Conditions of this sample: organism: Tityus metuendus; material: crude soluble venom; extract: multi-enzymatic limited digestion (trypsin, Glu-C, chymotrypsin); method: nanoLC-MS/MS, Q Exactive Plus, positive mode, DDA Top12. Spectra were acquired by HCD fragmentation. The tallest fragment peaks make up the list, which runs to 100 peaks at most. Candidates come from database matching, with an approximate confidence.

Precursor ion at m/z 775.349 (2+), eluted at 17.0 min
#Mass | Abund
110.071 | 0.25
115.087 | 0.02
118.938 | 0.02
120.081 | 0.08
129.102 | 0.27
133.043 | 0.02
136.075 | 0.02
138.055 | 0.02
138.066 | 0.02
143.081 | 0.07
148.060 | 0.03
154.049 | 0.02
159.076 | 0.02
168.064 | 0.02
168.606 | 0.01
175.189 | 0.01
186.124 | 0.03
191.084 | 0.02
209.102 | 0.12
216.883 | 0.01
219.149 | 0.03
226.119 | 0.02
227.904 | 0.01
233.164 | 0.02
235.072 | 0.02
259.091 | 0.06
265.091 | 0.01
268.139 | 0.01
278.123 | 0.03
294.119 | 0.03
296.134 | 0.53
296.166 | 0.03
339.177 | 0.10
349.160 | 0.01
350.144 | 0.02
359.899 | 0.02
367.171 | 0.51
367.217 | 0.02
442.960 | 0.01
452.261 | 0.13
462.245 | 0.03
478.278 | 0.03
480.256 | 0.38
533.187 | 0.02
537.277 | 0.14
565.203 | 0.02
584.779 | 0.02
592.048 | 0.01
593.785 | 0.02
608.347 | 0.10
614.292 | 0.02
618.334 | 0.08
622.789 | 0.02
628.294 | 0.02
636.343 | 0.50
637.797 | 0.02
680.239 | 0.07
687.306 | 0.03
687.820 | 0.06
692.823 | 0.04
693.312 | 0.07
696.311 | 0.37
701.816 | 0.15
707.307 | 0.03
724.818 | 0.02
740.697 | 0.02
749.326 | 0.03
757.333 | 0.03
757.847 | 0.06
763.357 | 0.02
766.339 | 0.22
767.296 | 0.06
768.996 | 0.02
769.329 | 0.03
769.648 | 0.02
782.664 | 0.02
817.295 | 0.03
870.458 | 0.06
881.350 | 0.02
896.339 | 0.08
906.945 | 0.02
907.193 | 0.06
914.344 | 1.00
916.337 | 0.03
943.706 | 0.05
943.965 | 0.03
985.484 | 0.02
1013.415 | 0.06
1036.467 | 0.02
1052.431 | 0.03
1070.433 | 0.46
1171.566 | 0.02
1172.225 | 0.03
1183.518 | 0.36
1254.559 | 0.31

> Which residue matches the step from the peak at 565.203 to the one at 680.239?
The spacing comes out at 115.036. That corresponds to aspartate (D), residue mass 115.027.

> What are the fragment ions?
y1 +E	148.060
y6	565.203
y7 +D	680.239
y8 +H	817.295
y9 +P	914.344
y10 +V	1013.415
y11 +G	1070.433
y12 +L	1183.518
y13 +A	1254.559
y14 2+ +H	696.311
y15 2+ +G	724.818
b2 +TG	159.076
b3 +H	296.134
b4 +A	367.171
b5 +L	480.256
b6 +G	537.277
b7 +V	636.343
b9 +PH	870.458
b10 +D	985.484
b13 2+ +GSG	593.785
b15 2+ +SE	701.816
y2-H2O	259.091
y9-H2O	896.339
y11-H2O	1052.431
y14-H2O 2+	687.306
b3-H2O	278.123
b4-H2O	349.160
b5-H2O	462.245
b7-H2O	618.334
b13-H2O 2+	584.779
b14-H2O 2+	628.294
b15-H2O 2+	692.823
a3	268.139
a4	339.177
a5	452.261
a7	608.347
p-H2O 2+	766.339
int(HA)	209.102
int(PHD)	350.144
immonium H	110.071

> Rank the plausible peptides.
TGHALGVPHDGSGSEE (confidence 99%)

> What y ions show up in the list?
y1, y6, y7, y8, y9, y10, y11, y12, y13, y14 and y15.

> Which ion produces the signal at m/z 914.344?
The peak at m/z 914.344 comes from y9, that is, the last 9 residues (PHDGSGSEE), charge 1+.

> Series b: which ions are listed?
b2, b3, b4, b5, b6, b7, b9, b10, b13 and b15.